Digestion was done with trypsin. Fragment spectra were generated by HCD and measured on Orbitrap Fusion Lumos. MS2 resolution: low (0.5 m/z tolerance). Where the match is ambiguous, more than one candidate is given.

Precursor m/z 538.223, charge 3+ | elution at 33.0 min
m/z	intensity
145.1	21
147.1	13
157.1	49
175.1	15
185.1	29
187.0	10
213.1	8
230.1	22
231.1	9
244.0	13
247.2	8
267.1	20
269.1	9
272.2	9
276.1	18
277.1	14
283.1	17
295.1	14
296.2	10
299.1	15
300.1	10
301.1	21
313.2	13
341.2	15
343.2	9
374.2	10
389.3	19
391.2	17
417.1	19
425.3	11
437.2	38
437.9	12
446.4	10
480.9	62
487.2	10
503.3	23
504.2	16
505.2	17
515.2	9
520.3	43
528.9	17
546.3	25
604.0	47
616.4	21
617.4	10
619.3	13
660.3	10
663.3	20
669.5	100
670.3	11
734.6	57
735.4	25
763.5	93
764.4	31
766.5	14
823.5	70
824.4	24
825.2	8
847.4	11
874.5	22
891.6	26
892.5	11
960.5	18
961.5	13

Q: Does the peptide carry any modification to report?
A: No modifications to list.

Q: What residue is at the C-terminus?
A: R, arginine.

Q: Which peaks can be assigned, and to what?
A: 175.1 y(1) +R | 389.3 y(3) +LT | 619.3 y(5) +DD | 766.5 y(6) +F | 823.5 y(7) +G | 960.5 y(8) +H | 480.9 y(8)++ | 604.0 y(10)++ +DM | 734.6 y(12)++ +MM | 763.5 y(13)++ +G | 145.1 b(2) +SG | 847.4 b(8) | 157.1 y(1)-H2O | 276.1 y(2) or b(3) | 546.3 y(9)++ or b(10)-H2O++ | 669.5 y(11)++ or b(12)++ | 824.4 y(7) M+1 | 961.5 y(8) M+1

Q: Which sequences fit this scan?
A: SGMMDMHGFDDLTR, high, 99%

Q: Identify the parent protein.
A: Erythrocyte membrane protein band 4.1 like 3 (Epb41l3, A0A5F8MPE1), residues 550 to 563.

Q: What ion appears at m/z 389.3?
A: The ion y(3) accounts for m/z 389.3: the last 3 residues (LTR), charge 1+.

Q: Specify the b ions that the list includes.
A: b2 and b8.

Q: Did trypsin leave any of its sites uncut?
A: No missed sites.